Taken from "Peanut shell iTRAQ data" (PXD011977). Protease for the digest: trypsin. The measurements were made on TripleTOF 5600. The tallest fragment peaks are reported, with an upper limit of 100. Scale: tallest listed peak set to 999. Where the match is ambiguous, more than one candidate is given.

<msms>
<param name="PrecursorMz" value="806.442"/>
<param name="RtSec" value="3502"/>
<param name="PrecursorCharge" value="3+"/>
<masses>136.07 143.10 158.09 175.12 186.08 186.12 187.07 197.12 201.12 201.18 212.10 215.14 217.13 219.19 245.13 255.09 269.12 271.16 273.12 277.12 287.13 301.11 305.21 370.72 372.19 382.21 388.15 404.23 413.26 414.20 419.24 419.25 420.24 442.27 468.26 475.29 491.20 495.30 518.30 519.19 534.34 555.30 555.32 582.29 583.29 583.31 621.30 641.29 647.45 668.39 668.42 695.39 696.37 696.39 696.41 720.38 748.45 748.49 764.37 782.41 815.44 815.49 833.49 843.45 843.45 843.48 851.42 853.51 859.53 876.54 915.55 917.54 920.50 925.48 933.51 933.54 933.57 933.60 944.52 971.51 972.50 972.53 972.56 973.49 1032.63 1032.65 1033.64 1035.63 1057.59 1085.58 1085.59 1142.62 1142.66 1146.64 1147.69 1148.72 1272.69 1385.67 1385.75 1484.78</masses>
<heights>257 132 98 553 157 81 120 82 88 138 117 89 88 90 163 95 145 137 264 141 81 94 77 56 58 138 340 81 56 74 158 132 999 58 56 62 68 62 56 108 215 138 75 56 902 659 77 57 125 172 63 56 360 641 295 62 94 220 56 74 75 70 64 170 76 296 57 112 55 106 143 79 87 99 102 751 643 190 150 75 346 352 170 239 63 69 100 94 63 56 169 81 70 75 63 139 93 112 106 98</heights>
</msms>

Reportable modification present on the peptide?
Yes, this peptide has an iTRAQ 8-plex tag on the N-terminus.

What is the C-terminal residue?
R = arginine.

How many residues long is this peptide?
18 amino acid residues.

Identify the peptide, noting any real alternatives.
#1 (+304.21)-DYIFELGENVGQTIIFVR	99%

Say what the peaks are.
immonium Y (136.07), y(1)-NH3 (158.09), y(1) (175.12), GQT-H2O internal (269.12), GQT internal (287.13), y(3)-NH3 (404.23), b(1) (420.24), TIIF internal (475.29), y(4) (534.34), a(2) (555.30), b(2) (583.31), a(3) (668.39), b(3) (696.39), b(4) (843.45), y(7) (876.54), y(8)-H2O (915.55), y(8) (933.54), b(5) (972.50), y(9) (1032.63), a(6) (1057.59), b(6) (1085.58), b(7) (1142.62), y(10) (1146.64), b(9) (1385.67), b(10) (1484.78)